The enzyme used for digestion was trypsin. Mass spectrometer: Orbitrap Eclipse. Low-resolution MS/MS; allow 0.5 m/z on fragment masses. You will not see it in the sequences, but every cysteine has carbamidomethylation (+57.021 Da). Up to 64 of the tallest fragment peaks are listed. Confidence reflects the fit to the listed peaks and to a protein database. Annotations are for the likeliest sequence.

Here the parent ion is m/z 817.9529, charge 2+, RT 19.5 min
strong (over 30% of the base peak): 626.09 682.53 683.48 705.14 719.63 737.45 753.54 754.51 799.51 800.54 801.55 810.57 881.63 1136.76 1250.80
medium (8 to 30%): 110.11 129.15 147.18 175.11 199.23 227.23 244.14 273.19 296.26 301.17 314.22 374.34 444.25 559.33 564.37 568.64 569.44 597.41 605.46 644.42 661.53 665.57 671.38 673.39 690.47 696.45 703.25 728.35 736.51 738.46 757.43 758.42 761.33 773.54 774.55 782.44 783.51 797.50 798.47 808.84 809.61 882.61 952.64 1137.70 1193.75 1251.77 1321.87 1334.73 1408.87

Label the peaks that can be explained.
y1 at 147.18 | y2 at 244.14 | y6 at 682.53 | y7 at 810.57 | y8 at 881.63 | y9 at 952.64 | y11 at 1136.76 | y12 at 1193.75 | y12++ at 597.41 | y13 at 1250.80 | y13++ at 626.09 | y14 at 1321.87 | y14++ at 661.53 | y15 at 1408.87 | y15++ at 705.14 | b3 at 314.22 | b9 at 754.51 | y1-H2O at 129.15 | b3-H2O at 296.26 | b9-H2O at 736.51 | a2 at 199.23 | b2 or y2-NH3 at 227.23 | y6-NH3 or b8-H2O at 665.57 | y8 isotope at 882.61 | y11 isotope at 1137.70 | y13 isotope at 1251.77

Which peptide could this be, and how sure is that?
1) LLSAGGPSAAQPANRPK [99%]

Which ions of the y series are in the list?
y1, y2, y6, y7, y8, y9, y11, y12, y13, y14 and y15.